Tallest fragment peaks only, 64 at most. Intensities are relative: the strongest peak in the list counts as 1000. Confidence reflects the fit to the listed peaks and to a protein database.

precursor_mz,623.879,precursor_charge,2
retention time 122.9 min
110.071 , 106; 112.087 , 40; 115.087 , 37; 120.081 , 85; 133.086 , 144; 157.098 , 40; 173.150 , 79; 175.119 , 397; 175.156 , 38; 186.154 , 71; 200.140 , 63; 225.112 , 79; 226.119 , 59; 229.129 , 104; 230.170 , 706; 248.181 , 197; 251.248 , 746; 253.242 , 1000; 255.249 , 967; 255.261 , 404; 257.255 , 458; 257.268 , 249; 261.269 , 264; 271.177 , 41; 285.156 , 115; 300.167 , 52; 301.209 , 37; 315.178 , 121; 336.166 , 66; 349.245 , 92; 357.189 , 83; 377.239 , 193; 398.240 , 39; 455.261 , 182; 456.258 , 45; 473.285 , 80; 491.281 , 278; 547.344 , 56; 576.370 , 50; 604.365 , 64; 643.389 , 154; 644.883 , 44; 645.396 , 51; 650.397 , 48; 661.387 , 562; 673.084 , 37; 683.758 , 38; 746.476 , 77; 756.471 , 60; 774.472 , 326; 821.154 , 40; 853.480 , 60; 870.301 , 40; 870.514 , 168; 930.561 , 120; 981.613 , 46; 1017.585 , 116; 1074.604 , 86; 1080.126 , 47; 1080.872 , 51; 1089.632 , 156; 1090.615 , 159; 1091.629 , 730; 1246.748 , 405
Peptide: (tmt)-FNLGIVGAAR
How sure: 99%
Modifications: a TMT 6/10/11-plex tag on the N-terminus
Chemical formula: C54[13C]4H96N15[15N]O14
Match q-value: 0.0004
Protein: Solute carrier organic anion transporter family member (A0A3Q2DKZ7)
Residues: 396-405
Protein's organism: Cyprinodon variegatus
Observed mass: 1245.743 Da
Residues the ladder does not order: V6-G7
Annotation:
ion	m/z
imm(R-NH3)	112.09
imm(F)	120.08
y(1)	175.12
y(2)-NH3	229.13
tag ion	230.17
int NLG	285.16
y(3)-NH3	300.17
a(1)	349.25
y(4)-NH3	357.19
b(1)	377.24
int NLGI	398.24
y(5)-NH3	456.26
y(5)	473.29
b(2)	491.28
a(3)	576.37
b(3)	604.37
y(7)	643.39
b(4)	661.39
a(5)	746.48
y(8)	756.47
b(5)	774.47
y(9)	870.51
b(7)	930.56
precursor	1246.75

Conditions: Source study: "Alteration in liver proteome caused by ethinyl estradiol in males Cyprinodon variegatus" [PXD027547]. In terms of species, the sample is from Cyprinodon variegatus. Experimental condition: run type: fraction series; material: liver; sex: male; TMT mix: 5 ethinyl estradiol 100 ng/L pools and 5 solvent control (DMSO) pools; time: 7 days exposure. The proteins had been digested by trypsin. The experiment used LTQ Orbitrap Elite as its mass spectrometer.